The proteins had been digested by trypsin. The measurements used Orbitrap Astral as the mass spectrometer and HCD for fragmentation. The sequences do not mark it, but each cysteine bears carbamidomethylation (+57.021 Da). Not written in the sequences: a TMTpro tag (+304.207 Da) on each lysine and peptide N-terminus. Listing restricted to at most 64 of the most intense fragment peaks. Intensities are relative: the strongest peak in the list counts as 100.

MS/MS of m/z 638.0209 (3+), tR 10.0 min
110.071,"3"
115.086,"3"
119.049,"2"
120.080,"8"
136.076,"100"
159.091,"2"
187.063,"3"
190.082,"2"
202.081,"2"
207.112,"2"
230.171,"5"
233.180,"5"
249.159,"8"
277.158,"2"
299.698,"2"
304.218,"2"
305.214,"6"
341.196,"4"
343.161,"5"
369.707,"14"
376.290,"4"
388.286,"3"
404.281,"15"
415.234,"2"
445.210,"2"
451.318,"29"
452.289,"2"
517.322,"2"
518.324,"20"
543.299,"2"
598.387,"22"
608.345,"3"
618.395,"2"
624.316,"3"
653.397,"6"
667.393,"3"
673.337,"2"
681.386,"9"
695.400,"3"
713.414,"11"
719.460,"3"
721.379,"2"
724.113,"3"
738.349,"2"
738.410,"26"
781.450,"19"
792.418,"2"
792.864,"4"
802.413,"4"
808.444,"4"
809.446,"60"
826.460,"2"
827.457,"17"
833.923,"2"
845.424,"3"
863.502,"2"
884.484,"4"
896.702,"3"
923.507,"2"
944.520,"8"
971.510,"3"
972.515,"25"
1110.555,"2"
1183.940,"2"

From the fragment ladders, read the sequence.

For precursor m/z 638.0209 and charge 3+: neutral mass 1911.041 Da.

Reading the y ions from the C-terminus, with water plus a proton (19.018) as the start:
y1 451.318: +432.300 = K(+304.21)
y2 598.387: +147.069 = F
y3 713.414: +115.027 = D
y4 827.457: +114.043 = N
Step from the final y ion to the whole peptide (MH+): 1084.59 = a gap, not read here

b-ion series, N-terminus onward, starting at 1.007 (a proton):
b1 404.281: +403.274 = V with the terminal +304.21
b2 518.324: +114.043 = N
b3 681.386: +163.062 = Y
b4 738.410: +57.024 = G
b5 809.446: +71.036 = A
b6 972.515: +163.069 = Y

Joining the ladders at b 972.515 and y 827.457: 113.08 = L/I

VNYGAYINDFK is the matched peptide, and its calculated mass is 1911.039 Da. The masses do not tell L from I, so that choice is not read from the ladders.

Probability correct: 99%
Interpreted peaks: 120.080 -> immonium F, 136.076 -> immonium Y, 299.698 -> y2++, 305.214 -> tag ion, 343.161 -> internal IND, 376.290 -> a1, 404.281 -> b1, 451.318 -> y1, 518.324 -> b2, 543.299 -> y6-H2O++, 598.387 -> y2, 653.397 -> a3, 681.386 -> b3, 695.400 -> y3-H2O, 713.414 -> y3, 721.379 -> b4-NH3, 738.410 -> b4, 781.450 -> a5, 792.418 -> b5-NH3, 809.446 -> b5, 827.457 -> y4, 923.507 -> y5-NH3, 944.520 -> a6, 972.515 -> b6